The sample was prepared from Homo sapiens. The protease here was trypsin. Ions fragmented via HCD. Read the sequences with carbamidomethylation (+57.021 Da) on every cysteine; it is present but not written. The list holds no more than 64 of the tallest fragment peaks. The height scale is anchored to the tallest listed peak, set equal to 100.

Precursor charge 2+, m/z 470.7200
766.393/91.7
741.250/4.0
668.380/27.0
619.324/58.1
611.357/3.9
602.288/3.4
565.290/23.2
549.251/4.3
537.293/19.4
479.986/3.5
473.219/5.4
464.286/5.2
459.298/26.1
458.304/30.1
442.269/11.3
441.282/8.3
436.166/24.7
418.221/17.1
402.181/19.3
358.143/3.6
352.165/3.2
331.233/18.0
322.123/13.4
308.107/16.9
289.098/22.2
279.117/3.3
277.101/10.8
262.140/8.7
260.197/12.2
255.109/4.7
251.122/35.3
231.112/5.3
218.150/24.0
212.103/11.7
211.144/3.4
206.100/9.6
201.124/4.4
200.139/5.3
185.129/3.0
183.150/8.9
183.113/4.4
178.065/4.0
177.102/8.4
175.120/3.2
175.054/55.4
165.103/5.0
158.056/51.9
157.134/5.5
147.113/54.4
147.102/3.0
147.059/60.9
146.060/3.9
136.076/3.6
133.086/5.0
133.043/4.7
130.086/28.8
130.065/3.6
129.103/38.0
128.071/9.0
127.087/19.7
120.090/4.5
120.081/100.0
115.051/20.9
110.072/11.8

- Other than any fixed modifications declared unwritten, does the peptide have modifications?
  Yes: carbamylation on the N-terminus.

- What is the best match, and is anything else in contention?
  1. [+43.0058]-MFCQLAK | 90%

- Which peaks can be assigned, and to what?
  {"y1": 147.113, "y2": 218.150, "y3": 331.233, "y4": 459.298, "y5": 619.324, "y6": 766.393, "b1": 175.054, "b2": 322.123, "y1-H2O": 129.103, "y1-NH3": 130.086, "y2-H2O": 200.139, "y2-NH3": 201.124, "y4-H2O": 441.282, "y4-NH3": 442.269, "a1": 147.059, "int(LA-CO)": 157.134, "int(LA)": 185.129, "int(CQ)": 289.098, "int(FC)": 308.107, "int(CQL)": 402.181, "int(FCQ)": 436.166, "int(CQLA)": 473.219, "int(FCQL)": 549.251, "imm. F": 120.081, "imm. C(cam)": 133.043}

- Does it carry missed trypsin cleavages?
  No.